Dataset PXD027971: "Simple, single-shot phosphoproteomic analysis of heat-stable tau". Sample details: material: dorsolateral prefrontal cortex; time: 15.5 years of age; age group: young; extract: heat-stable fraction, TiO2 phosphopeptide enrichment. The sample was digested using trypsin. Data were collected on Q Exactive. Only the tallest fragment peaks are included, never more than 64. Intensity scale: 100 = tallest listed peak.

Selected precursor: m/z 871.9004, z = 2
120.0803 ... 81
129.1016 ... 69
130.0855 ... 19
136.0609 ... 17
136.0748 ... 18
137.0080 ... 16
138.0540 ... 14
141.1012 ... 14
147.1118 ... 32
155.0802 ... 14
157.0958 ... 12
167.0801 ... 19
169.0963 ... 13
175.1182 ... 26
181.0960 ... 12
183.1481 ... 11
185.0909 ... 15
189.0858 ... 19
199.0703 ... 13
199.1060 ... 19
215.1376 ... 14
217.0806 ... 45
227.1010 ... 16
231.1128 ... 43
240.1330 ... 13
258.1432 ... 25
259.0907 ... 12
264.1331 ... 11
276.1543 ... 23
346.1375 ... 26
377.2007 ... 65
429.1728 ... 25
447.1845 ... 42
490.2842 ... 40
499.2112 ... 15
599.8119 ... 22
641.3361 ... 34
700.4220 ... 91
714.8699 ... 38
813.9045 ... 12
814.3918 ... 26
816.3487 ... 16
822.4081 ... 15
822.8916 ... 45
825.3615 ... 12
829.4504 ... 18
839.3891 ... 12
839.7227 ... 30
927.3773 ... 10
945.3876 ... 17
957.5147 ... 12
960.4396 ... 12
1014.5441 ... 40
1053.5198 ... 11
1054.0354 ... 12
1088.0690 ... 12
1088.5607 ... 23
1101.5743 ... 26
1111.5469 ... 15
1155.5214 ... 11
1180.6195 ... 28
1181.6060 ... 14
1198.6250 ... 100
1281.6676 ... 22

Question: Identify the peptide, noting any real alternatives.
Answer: DTFT[Phospho]PSGQEPILTEK
Confidence: 99%

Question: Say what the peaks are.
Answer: 120.0803 [immonium F] | 129.1016 [y1-H2O+] | 130.0855 [y1-NH3+] | 147.1118 [y1+] | 157.0958 [int(PS-CO)] | 167.0801 [int(PS-H2O)] | 185.0909 [int(PS)] | 189.0858 [a2+] | 199.0703 [b2-H2O+] | 199.1060 [int(EP-CO)] | 215.1376 [int(LT)] | 217.0806 [b2+] | 227.1010 [int(EP)] | 258.1432 [y2-H2O+] | 276.1543 [y2+] | 346.1375 [b3-H2O+] | 377.2007 [y3+] | 447.1845 [b4-H3PO4+] | 490.2842 [y4+] | 499.2112 [int(PSGQE)] | 599.8119 [y11++] | 641.3361 [y12-H3PO4++] | 700.4220 [y6+] | 714.8699 [y13-H3PO4++] | 816.3487 [b8-H3PO4+] | 829.4504 [y7+] | 945.3876 [b9-H3PO4+] | 957.5147 [y8+] | 1014.5441 [y9+] | 1101.5743 [y10+] | 1155.5214 [b11-H3PO4+] | 1180.6195 [y11-H2O+] | 1181.6060 [y11-NH3+] | 1198.6250 [y11+] | 1281.6676 [y12-H3PO4+]

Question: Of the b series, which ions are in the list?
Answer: b2.

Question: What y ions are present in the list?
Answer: y1, y2, y3, y4, y6, y7, y8, y9, y10 and y11.

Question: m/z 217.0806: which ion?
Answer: Identity of m/z 217.0806: b2+ - the first 2 residues (DT), charge 1+.

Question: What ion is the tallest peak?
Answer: The peak at m/z 1198.6250 belongs to y11+, i.e. the last 11 residues (PSGQEPILTEK), charge 1+.